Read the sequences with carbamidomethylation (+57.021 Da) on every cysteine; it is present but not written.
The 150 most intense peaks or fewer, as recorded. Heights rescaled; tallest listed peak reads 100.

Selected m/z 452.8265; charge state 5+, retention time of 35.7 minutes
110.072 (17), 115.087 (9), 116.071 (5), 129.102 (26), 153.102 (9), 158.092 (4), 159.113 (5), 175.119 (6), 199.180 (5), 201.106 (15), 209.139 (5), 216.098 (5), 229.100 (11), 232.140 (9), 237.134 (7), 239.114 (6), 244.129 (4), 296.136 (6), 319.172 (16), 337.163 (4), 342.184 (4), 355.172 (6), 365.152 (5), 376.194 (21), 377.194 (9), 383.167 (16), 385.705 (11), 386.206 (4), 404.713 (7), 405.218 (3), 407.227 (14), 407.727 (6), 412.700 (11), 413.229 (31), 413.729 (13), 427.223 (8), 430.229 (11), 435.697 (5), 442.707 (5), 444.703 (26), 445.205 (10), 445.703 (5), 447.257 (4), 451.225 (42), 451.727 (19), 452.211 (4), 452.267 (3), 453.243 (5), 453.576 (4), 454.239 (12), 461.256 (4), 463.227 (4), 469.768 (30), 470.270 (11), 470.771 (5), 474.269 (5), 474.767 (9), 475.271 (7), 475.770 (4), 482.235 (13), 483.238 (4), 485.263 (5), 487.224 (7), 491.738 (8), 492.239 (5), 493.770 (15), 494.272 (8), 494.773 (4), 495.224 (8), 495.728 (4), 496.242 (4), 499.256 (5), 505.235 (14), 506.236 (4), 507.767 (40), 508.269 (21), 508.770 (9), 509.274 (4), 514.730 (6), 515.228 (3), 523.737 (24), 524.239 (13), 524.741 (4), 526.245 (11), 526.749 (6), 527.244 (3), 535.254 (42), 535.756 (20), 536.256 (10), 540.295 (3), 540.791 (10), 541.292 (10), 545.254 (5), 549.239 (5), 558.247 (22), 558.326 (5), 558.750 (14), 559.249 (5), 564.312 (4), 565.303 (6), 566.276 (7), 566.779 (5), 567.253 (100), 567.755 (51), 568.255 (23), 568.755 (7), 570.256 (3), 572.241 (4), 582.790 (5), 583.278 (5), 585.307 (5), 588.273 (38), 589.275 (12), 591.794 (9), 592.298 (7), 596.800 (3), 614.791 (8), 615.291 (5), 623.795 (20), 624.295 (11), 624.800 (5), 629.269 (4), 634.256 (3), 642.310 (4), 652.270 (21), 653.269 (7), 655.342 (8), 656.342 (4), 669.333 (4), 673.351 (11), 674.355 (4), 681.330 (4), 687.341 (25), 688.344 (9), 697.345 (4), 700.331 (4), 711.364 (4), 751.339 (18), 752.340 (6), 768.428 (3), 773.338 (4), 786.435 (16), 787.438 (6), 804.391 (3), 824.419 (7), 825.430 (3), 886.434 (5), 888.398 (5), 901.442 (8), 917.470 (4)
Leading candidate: KSVDKDPMLLSGTHVM(ox)EGSGR
P(correct): 99%
Alternative assignments: none
PTMs: oxidation on M16; Elemental formula: C93H158N28O33S2; Calculated monoisotopic mass: 2259.0988 Da; Precursor error: -1.2 ppm; Intensity explained: 68%; Bonds covered: 17 of 20; Protein match: Plasma membrane calcium-transporting ATPase 2 (ATP2B2, Q01814); Residues: 250-270; Organism: Homo sapiens; Neutral mass: 2259.096 Da
Explained peaks: imm H = 110.07 | y1-NH3 = 158.09 | y1 = 175.12 | int(PM-CO) = 201.11 | int(HV-CO) = 209.14 | int(PM) = 229.10 | y2 = 232.14 | int(HV) = 237.13 | int(TH) = 239.11 | int(DK) = 244.13 | int(GTH) = 296.14 | y3 = 319.17 | int(PML) = 342.18 | y4 = 376.19 | y4 isotope = 377.19 | int(SGTH) = 383.17 | b7++ = 385.71 | b7++ isotope = 386.21 | y8-CH4SO++ = 412.70 | b4 = 430.23 | y8-H2O++ = 435.70 | y8++ = 444.70 | y8++ isotope = 445.21 | y8++ 2nd isotope = 445.70 | b8++ = 451.23 | b8++ isotope = 451.73 | y9-CH4SO++ = 463.23 | y5-H2O = 487.22 | y10-CH4SO++ = 491.74 | y10-CH4SO++ isotope = 492.24 | y9++ = 495.22 | y9++ isotope = 495.73 | b9-NH3++ = 499.26 | y5 = 505.24 | y5 isotope = 506.24 | b9++ = 507.77 | b9++ isotope = 508.27 | b9++ 2nd isotope = 508.77 | b9++ 3rd isotope = 509.27 | y10-H2O++ = 514.73 | y10-H2O++ isotope = 515.23 | y10++ = 523.74 | y10++ isotope = 524.24 | y10++ 2nd isotope = 524.74 | y11-CH4SO++ = 535.25 | y11-CH4SO++ isotope = 535.76 | y11-CH4SO++ 2nd isotope = 536.26 | b5-NH3 = 541.29 | y11-H2O++ = 558.25 | b5 = 558.33 | y11-H2O++ isotope = 558.75 | y11-H2O++ 2nd isotope = 559.25 | b10++ = 564.31 | y11++ = 567.25 | y11++ isotope = 567.76 | y11++ 2nd isotope = 568.26 | y11++ 3rd isotope = 568.76 | y6-CH4SO = 588.27 | y6-CH4SO isotope = 589.28 | y12-CH4SO++ = 591.79 | y12-CH4SO++ isotope = 592.30 | y12-H2O++ = 614.79 | y12-H2O++ isotope = 615.29 | y12++ = 623.80 | y12++ isotope = 624.30 | y12++ 2nd isotope = 624.80 | y6-H2O = 634.26 | y6 = 652.27 | y6 isotope = 653.27 | b6-H2O = 655.34 | b6-H2O isotope = 656.34 | b6 = 673.35 | b6 isotope = 674.36 | y7-CH4SO = 687.34 | y7-CH4SO isotope = 688.34 | y7 = 751.34 | y7 isotope = 752.34 | y8 = 888.40 | b8 = 901.44

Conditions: This sample is of Homo sapiens origin. The sample was digested using trypsin. Fragmentation type: HCD.